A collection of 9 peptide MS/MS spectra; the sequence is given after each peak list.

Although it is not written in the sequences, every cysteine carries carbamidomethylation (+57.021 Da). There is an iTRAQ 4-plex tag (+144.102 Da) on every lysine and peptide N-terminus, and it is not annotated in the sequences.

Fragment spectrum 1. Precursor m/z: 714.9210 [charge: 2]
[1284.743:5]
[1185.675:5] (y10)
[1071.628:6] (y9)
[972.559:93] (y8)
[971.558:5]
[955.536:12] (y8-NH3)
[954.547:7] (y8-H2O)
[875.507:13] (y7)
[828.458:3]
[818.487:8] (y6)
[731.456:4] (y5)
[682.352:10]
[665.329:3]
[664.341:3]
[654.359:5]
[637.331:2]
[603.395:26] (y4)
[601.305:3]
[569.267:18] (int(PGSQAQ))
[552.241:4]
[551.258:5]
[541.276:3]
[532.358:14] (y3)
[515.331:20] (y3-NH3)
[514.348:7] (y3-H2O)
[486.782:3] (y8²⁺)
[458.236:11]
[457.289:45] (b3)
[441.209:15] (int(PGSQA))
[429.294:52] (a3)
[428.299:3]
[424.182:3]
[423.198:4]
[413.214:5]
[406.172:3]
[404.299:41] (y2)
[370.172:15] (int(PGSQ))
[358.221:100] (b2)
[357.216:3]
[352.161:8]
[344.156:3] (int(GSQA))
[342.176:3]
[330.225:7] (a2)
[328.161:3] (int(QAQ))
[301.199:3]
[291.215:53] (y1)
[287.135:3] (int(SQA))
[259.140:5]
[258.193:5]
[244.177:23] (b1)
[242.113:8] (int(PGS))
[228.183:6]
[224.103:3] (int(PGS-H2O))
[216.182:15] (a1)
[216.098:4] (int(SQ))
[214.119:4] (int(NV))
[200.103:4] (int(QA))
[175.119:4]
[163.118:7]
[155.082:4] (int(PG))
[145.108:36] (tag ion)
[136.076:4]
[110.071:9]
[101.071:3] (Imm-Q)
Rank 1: VNVPGSQAQLK
Probability: 0.99
Elemental formula: C57[13C]6H109N17[15N]2O18
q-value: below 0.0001
Species: Mus musculus
Neutral mass: 1427.827 Da

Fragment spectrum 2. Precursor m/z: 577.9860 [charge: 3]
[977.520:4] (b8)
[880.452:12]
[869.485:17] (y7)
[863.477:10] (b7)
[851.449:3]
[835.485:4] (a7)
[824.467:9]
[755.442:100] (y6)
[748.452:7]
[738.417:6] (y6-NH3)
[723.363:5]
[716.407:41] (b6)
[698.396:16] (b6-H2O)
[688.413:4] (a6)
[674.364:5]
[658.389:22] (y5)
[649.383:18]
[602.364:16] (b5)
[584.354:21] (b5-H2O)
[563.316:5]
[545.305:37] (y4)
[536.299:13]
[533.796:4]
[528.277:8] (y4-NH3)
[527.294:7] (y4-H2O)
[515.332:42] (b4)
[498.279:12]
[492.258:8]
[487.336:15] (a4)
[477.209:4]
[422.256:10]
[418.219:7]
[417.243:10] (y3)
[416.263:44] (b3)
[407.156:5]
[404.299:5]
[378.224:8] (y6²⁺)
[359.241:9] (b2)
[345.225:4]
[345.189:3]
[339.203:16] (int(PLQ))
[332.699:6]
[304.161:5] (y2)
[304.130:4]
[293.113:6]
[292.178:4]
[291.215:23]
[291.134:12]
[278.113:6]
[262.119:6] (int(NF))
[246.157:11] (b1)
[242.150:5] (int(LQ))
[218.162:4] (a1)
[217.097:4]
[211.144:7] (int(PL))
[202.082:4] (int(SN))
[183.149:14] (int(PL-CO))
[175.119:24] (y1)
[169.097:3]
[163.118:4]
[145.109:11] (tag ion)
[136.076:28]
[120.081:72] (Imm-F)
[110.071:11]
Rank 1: TIGVSNFNPLQIER
Probability: 0.99
Elemental formula: C74[13C]3H126N21[15N]O23
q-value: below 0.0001
Species: Mus musculus
Neutral mass: 1730.936 Da

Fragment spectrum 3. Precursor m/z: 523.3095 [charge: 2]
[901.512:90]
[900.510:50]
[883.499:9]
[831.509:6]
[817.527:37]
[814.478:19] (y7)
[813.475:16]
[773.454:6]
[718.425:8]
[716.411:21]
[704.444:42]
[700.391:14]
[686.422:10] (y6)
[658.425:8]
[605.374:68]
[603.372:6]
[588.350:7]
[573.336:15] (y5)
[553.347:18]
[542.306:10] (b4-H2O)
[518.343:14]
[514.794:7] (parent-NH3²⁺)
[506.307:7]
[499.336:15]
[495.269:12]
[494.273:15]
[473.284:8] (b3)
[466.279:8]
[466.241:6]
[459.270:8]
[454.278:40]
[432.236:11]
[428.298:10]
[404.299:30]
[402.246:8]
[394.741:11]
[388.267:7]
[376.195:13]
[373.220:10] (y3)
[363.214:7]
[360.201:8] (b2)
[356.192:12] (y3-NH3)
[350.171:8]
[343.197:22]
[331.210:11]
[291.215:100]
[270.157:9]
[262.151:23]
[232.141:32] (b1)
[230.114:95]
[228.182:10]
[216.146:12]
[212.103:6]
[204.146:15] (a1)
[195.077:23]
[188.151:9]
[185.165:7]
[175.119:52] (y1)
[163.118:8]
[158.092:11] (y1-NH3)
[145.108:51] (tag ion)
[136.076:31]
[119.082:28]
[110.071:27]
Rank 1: SQISIPTR
Probability: 0.98
Elemental formula: C42[13C]3H80N13[15N]O14
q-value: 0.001
Species: Mus musculus
Neutral mass: 1044.604 Da

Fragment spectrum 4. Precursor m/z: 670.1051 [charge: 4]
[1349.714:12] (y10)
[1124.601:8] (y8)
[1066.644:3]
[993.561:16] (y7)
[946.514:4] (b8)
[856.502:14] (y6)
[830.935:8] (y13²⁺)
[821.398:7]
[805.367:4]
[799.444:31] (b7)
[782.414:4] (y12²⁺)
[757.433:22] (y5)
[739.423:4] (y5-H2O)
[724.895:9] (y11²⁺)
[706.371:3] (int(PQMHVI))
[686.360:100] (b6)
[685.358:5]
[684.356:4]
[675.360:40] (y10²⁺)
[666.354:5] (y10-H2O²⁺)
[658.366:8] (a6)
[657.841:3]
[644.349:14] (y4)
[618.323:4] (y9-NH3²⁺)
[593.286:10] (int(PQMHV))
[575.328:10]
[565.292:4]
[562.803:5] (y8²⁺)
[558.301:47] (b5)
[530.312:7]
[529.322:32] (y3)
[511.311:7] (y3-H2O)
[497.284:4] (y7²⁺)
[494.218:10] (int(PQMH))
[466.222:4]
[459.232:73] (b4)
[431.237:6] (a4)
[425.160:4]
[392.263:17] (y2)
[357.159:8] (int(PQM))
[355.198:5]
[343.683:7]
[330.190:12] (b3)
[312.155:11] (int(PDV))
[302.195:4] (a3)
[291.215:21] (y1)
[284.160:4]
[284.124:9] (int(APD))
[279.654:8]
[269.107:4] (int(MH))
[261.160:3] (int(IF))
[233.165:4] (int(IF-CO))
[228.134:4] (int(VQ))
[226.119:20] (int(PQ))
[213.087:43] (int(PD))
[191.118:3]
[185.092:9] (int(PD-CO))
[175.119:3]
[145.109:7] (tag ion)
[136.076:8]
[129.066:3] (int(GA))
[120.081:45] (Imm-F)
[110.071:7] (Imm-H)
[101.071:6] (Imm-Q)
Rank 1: GGAEVQIFAPDVPQMHVIDHTK
Probability: 0.99
Elemental formula: C114[13C]6H189N31[15N]2O34S
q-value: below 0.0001
Neutral mass: 2676.391 Da

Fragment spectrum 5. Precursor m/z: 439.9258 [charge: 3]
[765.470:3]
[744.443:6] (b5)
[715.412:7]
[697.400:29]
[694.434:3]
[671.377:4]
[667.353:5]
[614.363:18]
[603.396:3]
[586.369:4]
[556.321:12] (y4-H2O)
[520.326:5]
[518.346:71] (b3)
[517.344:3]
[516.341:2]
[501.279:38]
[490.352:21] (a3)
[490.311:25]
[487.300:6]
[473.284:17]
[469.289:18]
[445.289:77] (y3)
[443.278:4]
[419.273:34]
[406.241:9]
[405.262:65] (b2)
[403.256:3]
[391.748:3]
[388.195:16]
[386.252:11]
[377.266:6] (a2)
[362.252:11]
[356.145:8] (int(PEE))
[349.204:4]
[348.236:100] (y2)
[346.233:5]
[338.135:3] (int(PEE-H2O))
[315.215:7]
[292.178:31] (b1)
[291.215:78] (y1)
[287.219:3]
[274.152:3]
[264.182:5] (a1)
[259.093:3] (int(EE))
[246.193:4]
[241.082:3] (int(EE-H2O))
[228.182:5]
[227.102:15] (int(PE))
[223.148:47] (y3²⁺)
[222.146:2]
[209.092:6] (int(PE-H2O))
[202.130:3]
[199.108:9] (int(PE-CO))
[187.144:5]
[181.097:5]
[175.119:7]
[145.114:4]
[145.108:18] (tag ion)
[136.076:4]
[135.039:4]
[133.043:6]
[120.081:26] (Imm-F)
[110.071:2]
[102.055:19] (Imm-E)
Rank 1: FLLPEEPGK
Probability: 0.99
Elemental formula: C57[13C]6H100N12[15N]2O16
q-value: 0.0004
Species: Mus musculus
Neutral mass: 1316.756 Da

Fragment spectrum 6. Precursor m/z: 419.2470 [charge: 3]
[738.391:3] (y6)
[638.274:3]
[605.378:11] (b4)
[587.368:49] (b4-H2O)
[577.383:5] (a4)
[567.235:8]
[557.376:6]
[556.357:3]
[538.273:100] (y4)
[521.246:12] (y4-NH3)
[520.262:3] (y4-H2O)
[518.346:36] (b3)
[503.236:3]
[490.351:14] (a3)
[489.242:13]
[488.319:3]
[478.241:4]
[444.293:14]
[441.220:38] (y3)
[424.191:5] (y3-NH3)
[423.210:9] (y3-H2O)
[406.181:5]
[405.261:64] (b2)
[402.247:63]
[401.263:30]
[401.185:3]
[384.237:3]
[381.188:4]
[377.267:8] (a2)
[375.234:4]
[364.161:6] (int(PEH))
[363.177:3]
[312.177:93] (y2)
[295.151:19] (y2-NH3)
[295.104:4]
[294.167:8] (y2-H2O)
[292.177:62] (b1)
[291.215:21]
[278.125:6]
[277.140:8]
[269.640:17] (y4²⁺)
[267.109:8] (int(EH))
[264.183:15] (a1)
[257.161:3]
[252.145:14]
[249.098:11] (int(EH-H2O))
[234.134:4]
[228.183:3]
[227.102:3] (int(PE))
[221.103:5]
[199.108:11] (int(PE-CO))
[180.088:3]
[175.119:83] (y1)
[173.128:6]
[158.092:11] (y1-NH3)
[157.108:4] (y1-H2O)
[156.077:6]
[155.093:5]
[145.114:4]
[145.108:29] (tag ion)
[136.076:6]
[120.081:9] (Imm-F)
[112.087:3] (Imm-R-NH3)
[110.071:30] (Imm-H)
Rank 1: FLLSLPEHR
Probability: 0.99
Elemental formula: C56[13C]3H94N15[15N]O14
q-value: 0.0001
Species: Mus musculus
Neutral mass: 1254.719 Da

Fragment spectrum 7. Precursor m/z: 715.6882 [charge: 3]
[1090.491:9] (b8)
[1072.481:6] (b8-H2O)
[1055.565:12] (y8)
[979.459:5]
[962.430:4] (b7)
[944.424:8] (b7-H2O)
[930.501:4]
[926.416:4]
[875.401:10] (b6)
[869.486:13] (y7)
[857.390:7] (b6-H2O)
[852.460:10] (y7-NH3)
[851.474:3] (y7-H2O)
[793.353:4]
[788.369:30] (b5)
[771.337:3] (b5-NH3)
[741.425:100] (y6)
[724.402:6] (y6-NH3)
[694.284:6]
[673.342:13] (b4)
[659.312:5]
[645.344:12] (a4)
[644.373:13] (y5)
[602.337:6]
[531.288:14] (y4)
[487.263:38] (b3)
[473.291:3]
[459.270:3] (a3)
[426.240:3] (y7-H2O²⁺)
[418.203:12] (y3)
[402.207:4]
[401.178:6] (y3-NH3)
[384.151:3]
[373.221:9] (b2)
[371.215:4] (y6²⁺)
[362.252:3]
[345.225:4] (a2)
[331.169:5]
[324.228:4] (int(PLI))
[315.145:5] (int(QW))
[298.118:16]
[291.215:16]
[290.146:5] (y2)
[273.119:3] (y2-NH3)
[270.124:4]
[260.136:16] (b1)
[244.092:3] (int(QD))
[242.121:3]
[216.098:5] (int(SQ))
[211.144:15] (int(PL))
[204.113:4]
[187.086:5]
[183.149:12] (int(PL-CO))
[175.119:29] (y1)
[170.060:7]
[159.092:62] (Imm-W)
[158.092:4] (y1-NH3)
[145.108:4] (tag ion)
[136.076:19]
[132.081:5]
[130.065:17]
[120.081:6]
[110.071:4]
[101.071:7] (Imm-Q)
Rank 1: DINWDSSQWQPLIQDR
Probability: 0.99
Elemental formula: C92[13C]3H141N26[15N]O30
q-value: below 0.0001
Species: Mus musculus
Neutral mass: 2144.043 Da

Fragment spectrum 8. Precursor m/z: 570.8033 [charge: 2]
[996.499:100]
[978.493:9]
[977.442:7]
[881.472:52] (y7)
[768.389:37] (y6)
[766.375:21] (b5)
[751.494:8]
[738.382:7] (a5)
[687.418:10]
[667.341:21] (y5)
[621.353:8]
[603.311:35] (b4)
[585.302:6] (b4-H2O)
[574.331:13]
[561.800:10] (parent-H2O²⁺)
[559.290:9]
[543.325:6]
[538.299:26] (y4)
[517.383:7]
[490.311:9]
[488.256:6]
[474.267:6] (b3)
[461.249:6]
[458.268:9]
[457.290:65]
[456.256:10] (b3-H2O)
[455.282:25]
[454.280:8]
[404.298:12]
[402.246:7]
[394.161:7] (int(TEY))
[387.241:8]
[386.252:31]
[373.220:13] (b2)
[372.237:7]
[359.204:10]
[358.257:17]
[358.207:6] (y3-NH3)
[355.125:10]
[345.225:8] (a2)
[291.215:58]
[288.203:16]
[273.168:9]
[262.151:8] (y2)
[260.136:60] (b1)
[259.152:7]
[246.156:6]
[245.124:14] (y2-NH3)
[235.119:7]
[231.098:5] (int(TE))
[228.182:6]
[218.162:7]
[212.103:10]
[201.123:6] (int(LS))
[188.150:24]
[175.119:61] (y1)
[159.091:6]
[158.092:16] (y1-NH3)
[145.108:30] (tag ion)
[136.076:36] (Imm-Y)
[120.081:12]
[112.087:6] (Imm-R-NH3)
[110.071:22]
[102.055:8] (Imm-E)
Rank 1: DLTEYLSR
Probability: 0.99
Elemental formula: C47[13C]3H81N12[15N]O17
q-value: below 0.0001
Species: Mus musculus
Neutral mass: 1139.592 Da

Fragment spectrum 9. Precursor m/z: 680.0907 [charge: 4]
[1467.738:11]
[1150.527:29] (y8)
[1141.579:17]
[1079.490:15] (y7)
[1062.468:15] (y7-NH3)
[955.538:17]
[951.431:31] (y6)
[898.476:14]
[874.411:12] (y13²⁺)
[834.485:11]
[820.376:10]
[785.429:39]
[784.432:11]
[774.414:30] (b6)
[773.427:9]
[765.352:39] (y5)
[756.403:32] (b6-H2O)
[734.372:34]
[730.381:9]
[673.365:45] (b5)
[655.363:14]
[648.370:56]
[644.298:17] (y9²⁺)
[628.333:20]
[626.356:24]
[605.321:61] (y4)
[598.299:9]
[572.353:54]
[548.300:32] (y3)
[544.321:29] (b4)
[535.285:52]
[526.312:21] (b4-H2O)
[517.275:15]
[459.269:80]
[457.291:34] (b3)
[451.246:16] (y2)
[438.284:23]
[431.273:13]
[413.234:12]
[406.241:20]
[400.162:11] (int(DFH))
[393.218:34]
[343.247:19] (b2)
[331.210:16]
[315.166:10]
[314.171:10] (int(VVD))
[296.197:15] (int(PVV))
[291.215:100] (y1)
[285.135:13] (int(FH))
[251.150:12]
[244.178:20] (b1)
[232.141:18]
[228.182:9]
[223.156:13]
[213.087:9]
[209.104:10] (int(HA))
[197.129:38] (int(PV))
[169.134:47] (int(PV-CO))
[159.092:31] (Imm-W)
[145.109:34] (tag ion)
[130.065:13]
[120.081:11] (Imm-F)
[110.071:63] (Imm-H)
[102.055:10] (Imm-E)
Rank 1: VVNSETPVVVDFHAQWCGPCK
Probability: 0.99
Elemental formula: C115[13C]6H185N31[15N]2O34S2
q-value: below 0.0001
Species: Mus musculus
Neutral mass: 2716.334 Da

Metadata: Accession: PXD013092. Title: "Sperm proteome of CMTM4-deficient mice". This sample is of Mus musculus origin. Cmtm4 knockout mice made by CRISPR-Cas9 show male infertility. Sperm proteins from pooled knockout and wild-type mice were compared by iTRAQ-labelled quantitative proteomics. Recorded for this sample: material: sperm; itraq mix: Cmtm4 knockout and wild type. The digestion used trypsin. Run on Q Exactive.